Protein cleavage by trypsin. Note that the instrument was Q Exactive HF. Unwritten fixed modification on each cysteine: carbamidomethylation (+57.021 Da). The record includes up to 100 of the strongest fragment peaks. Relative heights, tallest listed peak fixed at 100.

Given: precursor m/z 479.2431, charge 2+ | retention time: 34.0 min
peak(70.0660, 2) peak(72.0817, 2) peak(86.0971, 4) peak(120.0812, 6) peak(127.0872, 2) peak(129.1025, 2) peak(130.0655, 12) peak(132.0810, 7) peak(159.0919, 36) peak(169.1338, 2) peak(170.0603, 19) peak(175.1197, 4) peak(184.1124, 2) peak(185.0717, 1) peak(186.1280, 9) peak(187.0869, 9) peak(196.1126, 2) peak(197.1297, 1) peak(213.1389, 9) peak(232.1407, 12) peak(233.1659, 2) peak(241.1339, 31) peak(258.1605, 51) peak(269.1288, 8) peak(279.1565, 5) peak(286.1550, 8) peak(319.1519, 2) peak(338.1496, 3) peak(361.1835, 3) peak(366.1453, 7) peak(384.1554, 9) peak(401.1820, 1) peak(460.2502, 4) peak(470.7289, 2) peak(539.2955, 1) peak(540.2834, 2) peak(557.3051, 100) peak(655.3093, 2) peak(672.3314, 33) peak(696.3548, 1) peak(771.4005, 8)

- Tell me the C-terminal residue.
  R (arginine).

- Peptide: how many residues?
  8 residues.

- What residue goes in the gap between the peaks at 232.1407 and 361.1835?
  The separation is 129.0428, consistent with glutamate (E) at residue mass 129.0426.

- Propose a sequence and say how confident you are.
  WVDPVEGR
ID confidence: firm

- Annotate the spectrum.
  imm(P) 70.07, imm(V) 72.08, imm(W) 159.09, int. PV-CO 169.13, y1 175.12, int. PV 197.13, y2 232.14, a2 258.16, y5 2+ 279.16, b2 286.16, y3 361.18, b3 401.18, y4 460.25, p-NH3 2+ 470.73, y5-H2O 539.30, y5-NH3 540.28, y5 557.31, y6-NH3 655.31, y6 672.33, y7 771.40